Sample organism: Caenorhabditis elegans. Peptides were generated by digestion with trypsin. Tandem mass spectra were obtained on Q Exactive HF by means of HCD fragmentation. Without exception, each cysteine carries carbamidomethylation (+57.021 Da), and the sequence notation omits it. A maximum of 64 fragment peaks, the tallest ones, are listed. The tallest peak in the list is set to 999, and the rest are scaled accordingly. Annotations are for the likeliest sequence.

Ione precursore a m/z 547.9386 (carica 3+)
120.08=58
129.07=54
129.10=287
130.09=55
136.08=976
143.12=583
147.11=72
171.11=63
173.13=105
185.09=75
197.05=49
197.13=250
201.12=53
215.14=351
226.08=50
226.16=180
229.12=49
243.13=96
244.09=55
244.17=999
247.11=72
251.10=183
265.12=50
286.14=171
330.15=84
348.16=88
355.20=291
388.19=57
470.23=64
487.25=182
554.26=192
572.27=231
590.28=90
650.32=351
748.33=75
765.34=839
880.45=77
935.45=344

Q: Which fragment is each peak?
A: 129.10 y1-H2O, 130.09 y1-NH3, 136.08 imm Y, 143.12 internal-GI-CO, 147.11 y1, 171.11 internal-GI, 173.13 internal-TV-CO, 201.12 internal-TV, 215.14 a2, 226.08 internal-NE-H2O, 226.16 y2-H2O, 229.12 internal-ID, 243.13 b2, 244.09 internal-NE, 244.17 y2, 247.11 internal-YT-H2O, 265.12 internal-YT, 286.14 internal-GID, 355.20 y3-H2O, 388.19 b3-H2O, 470.23 y4-NH3, 487.25 y4, 590.28 b5-H2O, 650.32 y5, 765.34 y6, 935.45 y8

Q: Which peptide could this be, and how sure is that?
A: EIYTTVGIDYNEPK (confidence 99%)